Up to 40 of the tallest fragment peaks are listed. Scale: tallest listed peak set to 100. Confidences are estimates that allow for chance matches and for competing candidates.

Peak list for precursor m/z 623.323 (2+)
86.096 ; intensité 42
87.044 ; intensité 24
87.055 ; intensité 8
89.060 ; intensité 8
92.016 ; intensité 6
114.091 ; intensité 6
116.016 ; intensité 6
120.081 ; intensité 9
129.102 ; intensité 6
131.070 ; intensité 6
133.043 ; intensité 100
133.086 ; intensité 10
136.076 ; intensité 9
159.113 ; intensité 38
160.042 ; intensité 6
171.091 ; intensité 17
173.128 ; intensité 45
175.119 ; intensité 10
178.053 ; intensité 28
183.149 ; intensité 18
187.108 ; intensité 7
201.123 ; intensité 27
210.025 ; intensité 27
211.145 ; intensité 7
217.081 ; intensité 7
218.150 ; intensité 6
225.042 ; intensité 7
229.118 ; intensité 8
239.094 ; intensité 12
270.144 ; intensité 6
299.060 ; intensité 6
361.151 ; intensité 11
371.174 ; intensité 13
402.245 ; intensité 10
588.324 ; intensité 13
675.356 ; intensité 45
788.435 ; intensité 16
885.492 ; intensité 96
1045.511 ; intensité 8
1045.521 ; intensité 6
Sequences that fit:
- SLC(+57.02)PISWVQR (0.99)
Modified residues: carbamidomethylation on C3 | Bonds covered: 7 of 9 | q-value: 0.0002 | From protein: Cytochrome c oxidase subunit 6B2 (Cox6b2, Q80ZN9) | Position in protein: 65-74 | Species: Mus musculus | Observed mass: 1244.631 Da | Cleavage: one end was not made by the enzyme
Assigned peaks: y1 +R = 175.12, y3 +VQ = 402.25, y4 +W = 588.32, y5 +S = 675.36, y6 +I = 788.44, y7 +P = 885.49, y8 +C(+57.02) = 1045.52, b2 +SL = 201.12, b3 +C(+57.02) = 361.15, a2 = 173.13, internal-PI-CO = 183.15, internal-PI = 211.15, internal-LC(+57.02)P = 371.17, imm L/I = 86.10, imm C(cam) = 133.04

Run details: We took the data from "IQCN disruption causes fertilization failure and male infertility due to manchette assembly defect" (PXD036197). Species of origin: Mus musculus. The study examines how loss of the IQ-motif protein IQCN causes sperm head defects and fertilization failure. Calmodulin was immunoprecipitated from testes of wild-type and Iqcn knockout mice (two per group) and co-precipitated proteins were quantified label-free by LC-MS to find calmodulin-binding proteins altered by IQCN loss. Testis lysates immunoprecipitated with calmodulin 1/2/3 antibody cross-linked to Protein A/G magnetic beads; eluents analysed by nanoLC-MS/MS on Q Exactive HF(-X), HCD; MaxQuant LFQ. Sample conditions: strain: C57BL/6J; material: testis; time: 8 weeks of age; extract: calmodulin immunoprecipitation eluate. Digested with trypsin. Analysis was carried out on Q Exactive HF. Fragment m/z values are singly charged equivalents where a charge could be assigned, and as recorded otherwise.